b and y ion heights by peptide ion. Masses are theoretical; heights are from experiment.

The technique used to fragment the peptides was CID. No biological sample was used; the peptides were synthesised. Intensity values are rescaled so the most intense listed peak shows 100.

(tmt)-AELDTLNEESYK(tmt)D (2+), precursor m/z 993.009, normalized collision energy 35
301.207   12% [b1], 430.250   21% [b2], 491.303   12% [y2],
500.245   2% [y6++], 543.334   13% [b3], 557.267   2% [y7++],
654.366   11% [y3], 658.361   100% [b4], 664.333   2% [y9++],
721.846   2% [y10++], 741.398   40% [y4], 759.409   21% [b5],
778.388   13% [y11++], 870.441   30% [y5], 872.493   25% [b6],
926.491   96% [b12++], 999.483   4% [y6], 1113.526   30% [y7],
1115.578   20% [b8], 1226.610   13% [y8], 1244.621   19% [b9],
1327.658   62% [y9], 1331.653   8% [b10], 1442.685   15% [y10],
1494.716   4% [b11], 1555.769   12% [y11], 1684.812   6% [y12]

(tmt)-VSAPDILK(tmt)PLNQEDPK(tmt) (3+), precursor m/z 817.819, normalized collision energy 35
329.239   3% [b1], 376.276   5% [y1], 416.271   3% [b2],
473.328   51% [y2], 487.308   6% [b3], 584.361   2% [b4],
585.322   1% [y8++], 588.355   2% [y3], 641.910   22% [b8++],
690.437   1% [b9++], 699.387   13% [b5], 746.979   3% [b10++],
763.951   3% [y9++], 804.000   4% [b11++], 845.457   1% [y5],
868.030   3% [b12++], 877.035   10% [y11++], 925.556   3% [b7],
932.551   5% [b13++], 959.500   2% [y6], 983.075   7% [y13++],
990.064   100% [b14++], 1018.593   2% [y14++], 1062.109   6% [y15++],
1169.636   8% [y8], 1282.813   4% [b8], 1492.950   3% [b10]

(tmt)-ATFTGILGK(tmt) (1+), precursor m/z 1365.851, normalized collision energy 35
402.255   4% [b2], 433.297   19% [y2], 546.381   26% [y3],
549.323   11% [b3], 650.371   20% [b4], 659.465   8% [y4],
707.393   60% [b5], 716.487   26% [y5], 817.534   23% [y6],
820.477   100% [b6], 933.561   89% [b7], 964.603   24% [y7],
990.582   32% [b8], 1065.651   48% [y8]

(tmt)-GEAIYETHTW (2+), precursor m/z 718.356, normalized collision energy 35
306.145   4% [y2], 416.234   3% [b2], 443.204   4% [y3],
487.271   2% [b3], 544.251   9% [y4], 565.788   20% [b8++],
600.355   13% [b4], 616.311   100% [b9++], 673.294   3% [y5],
763.419   8% [b5], 836.357   3% [y6], 892.461   29% [b6],
949.441   3% [y7], 993.509   28% [b7], 1130.568   6% [b8]

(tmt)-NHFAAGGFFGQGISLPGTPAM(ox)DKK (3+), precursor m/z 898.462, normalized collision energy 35
403.707   2% [y7++], 442.732   1% [b7++], 481.272   39% [b2],
516.267   2% [b8++], 537.270   4% [y4], 580.803   1% [y11++],
589.801   2% [b9++], 618.312   2% [b10++], 628.340   2% [b3],
682.341   11% [b11++], 699.378   3% [b4], 705.360   1% [y6],
710.852   29% [b12++], 758.395   3% [y15++], 767.394   48% [b13++],
770.415   3% [b5], 806.408   6% [y7], 810.910   25% [b14++],
827.436   2% [b6], 863.429   6% [y8], 867.452   51% [b15++],
884.458   1% [b7], 944.489   6% [b17++], 960.482   100% [y9],
962.485   25% [y19++], 1031.526   3% [b8], 1033.522   1% [y21++],
1073.566   5% [y10], 1160.598   16% [y11], 1178.594   3% [b9],
1235.616   2% [b10], 1274.136   1% [b23++], 1330.703   1% [y13],
1363.674   1% [b11], 1533.780   1% [b13], 1733.896   5% [b15]

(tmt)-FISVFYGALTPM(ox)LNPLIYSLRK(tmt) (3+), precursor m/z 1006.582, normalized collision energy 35
376.276   27% [y1], 377.239   13% [b1], 490.323   13% [b2],
577.355   20% [b3], 609.892   20% [y8++], 666.914   13% [y9++],
676.423   27% [b4], 723.456   13% [y10++], 732.493   7% [y4],
823.492   40% [b5], 845.500   93% [y12++], 895.556   40% [y5],
952.566   53% [y14++], 986.555   40% [b6], 988.084   100% [y15++],
1043.576   13% [b7], 1098.127   27% [y17++], 1114.613   40% [b8],
1171.661   40% [y18++], 1218.777   33% [y8], 1221.195   7% [y19++],
1227.698   33% [b9], 1264.711   33% [y20++], 1321.253   20% [y21++],
1321.734   27% [b21++], 1328.745   60% [b10], 1332.820   13% [y9],
1445.904   13% [y10], 1689.992   13% [y12]

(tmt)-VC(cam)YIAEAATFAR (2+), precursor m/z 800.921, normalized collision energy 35
246.156   1% [y2], 329.239   30% [b1], 393.224   2% [y3],
489.269   28% [b2], 494.272   7% [y4], 565.309   9% [y5],
636.346   74% [y6], 636.806   16% [y11++], 652.333   47% [b3],
765.417   82% [b4], 836.454   94% [b5], 949.510   39% [y9],
965.496   76% [b6], 1036.533   28% [b7], 1107.571   27% [b8],
1112.573   32% [y10], 1208.618   14% [b9], 1272.604   100% [y11],
1355.687   2% [b10], 1426.724   14% [b11]

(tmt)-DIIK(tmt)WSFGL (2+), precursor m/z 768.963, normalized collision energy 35
336.192   2% [y3], 345.197   40% [b1], 458.281   27% [b2],
464.815   51% [b4++], 540.326   1% [y7++], 557.855   50% [b5++],
571.365   26% [b3], 601.371   100% [b6++], 609.303   3% [y5],
674.905   74% [b7++], 703.416   82% [b8++], 928.623   18% [b4],
966.561   47% [y6], 1079.645   36% [y7], 1114.703   5% [b5],
1192.729   36% [y8], 1201.734   4% [b6]